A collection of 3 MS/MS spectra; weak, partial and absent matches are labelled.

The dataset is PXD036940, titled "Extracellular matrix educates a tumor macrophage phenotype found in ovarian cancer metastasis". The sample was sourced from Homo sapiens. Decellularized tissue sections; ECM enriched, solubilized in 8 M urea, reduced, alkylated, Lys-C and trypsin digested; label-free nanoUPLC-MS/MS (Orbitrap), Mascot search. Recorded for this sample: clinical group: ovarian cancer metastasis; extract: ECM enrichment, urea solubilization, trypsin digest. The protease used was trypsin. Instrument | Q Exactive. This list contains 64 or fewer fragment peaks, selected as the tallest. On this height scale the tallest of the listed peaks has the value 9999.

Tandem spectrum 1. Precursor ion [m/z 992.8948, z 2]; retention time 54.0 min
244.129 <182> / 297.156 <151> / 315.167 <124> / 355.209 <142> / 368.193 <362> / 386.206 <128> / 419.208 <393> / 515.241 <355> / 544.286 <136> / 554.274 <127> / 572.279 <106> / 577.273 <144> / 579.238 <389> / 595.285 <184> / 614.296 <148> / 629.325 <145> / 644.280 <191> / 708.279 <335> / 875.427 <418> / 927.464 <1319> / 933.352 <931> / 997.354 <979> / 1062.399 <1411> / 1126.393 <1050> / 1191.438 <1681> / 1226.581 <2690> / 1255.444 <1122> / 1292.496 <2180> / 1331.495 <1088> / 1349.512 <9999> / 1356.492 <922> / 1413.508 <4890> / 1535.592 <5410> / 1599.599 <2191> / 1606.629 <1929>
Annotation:
y3: 419.208
y4: 579.238
y5: 708.279
y7: 997.354
y8: 1126.393
y9: 1255.444
y10: 1356.492
y11: 1413.508
y12: 1599.599
b3: 244.129
b4: 315.167
b5: 386.206
b6: 572.279
y3-64: 355.209
y4-64: 515.241
y5-64: 644.280
y7-64: 933.352
y8-64: 1062.399
y9-64: 1191.438
y10-64: 1292.496
y11-64: 1349.512
y12-64: 1535.592
y13-64: 1606.629
b4-18: 297.156
b5-18: 368.193
b6-18: 554.274
a6: 544.286
Assignment: SVGAAWGTEEC[+57.0215]EEC[+57.0215]PM[+15.9949]R 65%; else SVGAAWGTEEC[+57.0215]EEC[+57.0215]P[+15.9949]MR 35%
Too few site-determining ions to place the modification firmly.
From protein: Fibrillin-1 (FBN1, P35555)
Observed mass: 1983.775 Da

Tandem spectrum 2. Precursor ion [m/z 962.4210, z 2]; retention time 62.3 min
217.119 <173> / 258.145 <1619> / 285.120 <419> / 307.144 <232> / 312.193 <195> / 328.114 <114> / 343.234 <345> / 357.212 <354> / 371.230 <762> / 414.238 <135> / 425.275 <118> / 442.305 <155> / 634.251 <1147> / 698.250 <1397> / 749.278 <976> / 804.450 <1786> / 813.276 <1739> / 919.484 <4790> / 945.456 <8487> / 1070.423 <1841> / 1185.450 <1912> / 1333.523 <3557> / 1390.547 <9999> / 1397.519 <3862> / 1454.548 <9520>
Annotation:
y2: 307.144
y5: 698.250
y6: 813.276
y9: 1070.423
y10: 1185.450
y12: 1397.519
y13: 1454.548
b3: 258.145
b4: 371.230
y5-64: 634.251
y6-64: 749.278
y12-64: 1333.523
y13-64: 1390.547
a4: 343.234
internal PDD: 328.114
Assignment: SGIIVGPDDSAVDM[+15.9949]DEC[+57.0215]K 99%
Mods: oxidation on M14 and carbamidomethylation on C17
Elemental formula: C77H126N20O33S2
Intensity explained: 70%
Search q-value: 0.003
From protein: Fibrillin-1 (FBN1, P35555)
Observed mass: 1922.827 Da

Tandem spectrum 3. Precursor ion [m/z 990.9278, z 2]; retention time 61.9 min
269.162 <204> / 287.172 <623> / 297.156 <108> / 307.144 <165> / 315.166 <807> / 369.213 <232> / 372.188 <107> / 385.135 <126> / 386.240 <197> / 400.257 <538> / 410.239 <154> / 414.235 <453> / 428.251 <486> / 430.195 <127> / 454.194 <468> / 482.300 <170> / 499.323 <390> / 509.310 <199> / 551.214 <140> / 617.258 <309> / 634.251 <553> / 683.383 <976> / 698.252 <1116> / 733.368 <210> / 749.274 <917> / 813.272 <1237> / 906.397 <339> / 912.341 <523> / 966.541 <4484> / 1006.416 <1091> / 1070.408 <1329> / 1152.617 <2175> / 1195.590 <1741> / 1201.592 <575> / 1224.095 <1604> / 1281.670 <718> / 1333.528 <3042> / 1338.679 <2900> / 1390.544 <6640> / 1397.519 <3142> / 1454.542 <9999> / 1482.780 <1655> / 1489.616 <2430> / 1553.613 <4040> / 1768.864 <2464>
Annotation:
y2: 307.144
y4: 551.214
y5: 698.252
y6: 813.272
y7: 912.341
y9: 1070.408
y12: 1397.519
y13: 1454.542
y14: 1553.613
b4: 315.166
b5: 428.251
y5-64: 634.251
y6-64: 749.274
y9-64: 1006.416
y12-64: 1333.528
y13-64: 1390.544
y14-64: 1489.616
b4-18: 297.156
b5-18: 410.239
b6-18: 509.310
a4: 287.172
a5: 400.257
internal GPDD: 385.135
Assignment: GSGIIVGPDDSAVDM[+15.9949]DEC[+57.0215]K 99%
Mods: oxidation on M15 and carbamidomethylation on C18
Elemental formula: C79H129N21O34S2
Intensity explained: 64%
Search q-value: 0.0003
From protein: Fibrillin-1 (FBN1, P35555)
Observed mass: 1979.841 Da